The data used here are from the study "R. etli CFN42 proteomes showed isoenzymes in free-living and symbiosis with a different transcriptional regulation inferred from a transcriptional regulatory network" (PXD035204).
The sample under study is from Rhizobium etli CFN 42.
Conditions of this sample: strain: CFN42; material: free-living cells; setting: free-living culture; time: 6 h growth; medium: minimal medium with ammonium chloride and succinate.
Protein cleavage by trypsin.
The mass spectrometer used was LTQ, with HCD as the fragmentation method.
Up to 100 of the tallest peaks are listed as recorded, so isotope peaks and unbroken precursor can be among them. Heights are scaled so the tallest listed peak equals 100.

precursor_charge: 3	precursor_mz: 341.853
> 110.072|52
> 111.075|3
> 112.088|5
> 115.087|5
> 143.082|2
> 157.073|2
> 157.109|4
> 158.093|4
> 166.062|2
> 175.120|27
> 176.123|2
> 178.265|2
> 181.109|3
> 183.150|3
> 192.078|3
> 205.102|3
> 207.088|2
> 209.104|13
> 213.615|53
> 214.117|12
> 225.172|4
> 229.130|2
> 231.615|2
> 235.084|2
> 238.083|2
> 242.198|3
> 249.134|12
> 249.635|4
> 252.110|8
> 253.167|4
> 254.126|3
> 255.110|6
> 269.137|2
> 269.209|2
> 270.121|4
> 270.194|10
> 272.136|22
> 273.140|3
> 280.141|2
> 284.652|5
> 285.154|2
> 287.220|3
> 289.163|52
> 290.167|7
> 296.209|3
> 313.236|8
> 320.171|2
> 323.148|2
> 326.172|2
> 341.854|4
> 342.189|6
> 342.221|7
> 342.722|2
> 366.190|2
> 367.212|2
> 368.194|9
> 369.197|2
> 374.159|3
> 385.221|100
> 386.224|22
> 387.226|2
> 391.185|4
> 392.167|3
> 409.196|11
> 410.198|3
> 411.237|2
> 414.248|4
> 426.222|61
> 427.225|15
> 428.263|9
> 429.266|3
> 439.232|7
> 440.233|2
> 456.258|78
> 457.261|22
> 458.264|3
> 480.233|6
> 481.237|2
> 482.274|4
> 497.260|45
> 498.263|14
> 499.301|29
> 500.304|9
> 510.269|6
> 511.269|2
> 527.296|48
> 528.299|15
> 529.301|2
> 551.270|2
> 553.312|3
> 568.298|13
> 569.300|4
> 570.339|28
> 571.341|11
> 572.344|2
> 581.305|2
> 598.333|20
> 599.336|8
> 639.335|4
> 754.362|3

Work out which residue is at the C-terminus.
Arginine, symbol R.

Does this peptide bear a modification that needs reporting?
No, there is none to report.

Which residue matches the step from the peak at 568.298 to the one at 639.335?
The spacing comes out at 71.037. That corresponds to alanine (A), residue mass 71.037.

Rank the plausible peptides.
RLDAAAHNR - 99%

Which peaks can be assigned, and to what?
385.221 = b3; 456.258 = b4; 426.222 = y3; 213.615 = y3^2; 110.072 = imm. H; 289.163 = y2; 527.296 = b5; 497.260 = y4; 499.301 = a5; 570.339 = a6; 175.120 = y1; 272.136 = y2-NH3; 386.224 = b3+i; 457.261 = b4+i; 598.333 = b6; 528.299 = b5+i; 427.225 = y3+i; 498.263 = y4+i; 209.104 = internal-AH; 568.298 = y5; 249.134 = y4^2; 214.117 = y3^2+i; 409.196 = y3-NH3; 571.341 = a6+i; 270.194 = b2; 500.304 = a5+i; 428.263 = a4; 252.110 = internal-HN; 599.336 = b6+i; 439.232 = b4-NH3; 290.167 = y2+i; 480.233 = y4-NH3; 510.269 = b5-NH3; 112.088 = imm. R-NH3; 115.087 = internal-AA-CO; 284.652 = y5^2; 157.109 = y1-H2O; 341.854 = precursor^3; 569.300 = y5+i; 158.093 = y1-NH3; 249.635 = y4^2+i; 639.335 = y6; 253.167 = b2-NH3; 181.109 = internal-AH-CO; 242.198 = a2; 754.362 = y7; 111.075 = imm. H+i; 458.264 = b4+2i; 205.102 = y3-NH3^2; 273.140 = y2-NH3+i; 429.266 = a4+i; 410.198 = y3-NH3+i; 323.148 = internal-AHN; 143.082 = internal-AA; 529.301 = b5+2i; 320.171 = y6^2; 581.305 = b6-NH3; 387.226 = b3+2i; 367.212 = b3-H2O; 176.123 = y1+i; 572.344 = a6+2i; 280.141 = internal-AAH; 481.237 = y4-NH3+i; 285.154 = y5^2+i; 551.270 = y5-NH3; 511.269 = b5-NH3+i; 440.233 = b4-NH3+i

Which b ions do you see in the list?
b2, b3, b4, b5 and b6.

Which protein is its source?
Exopolysaccharide polymerization protein (pssK, Q2K5A5), residues 247 to 255.

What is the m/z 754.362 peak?
mz=754.362; ion=y7; description=the last 7 residues (DAAAHNR), charge 1+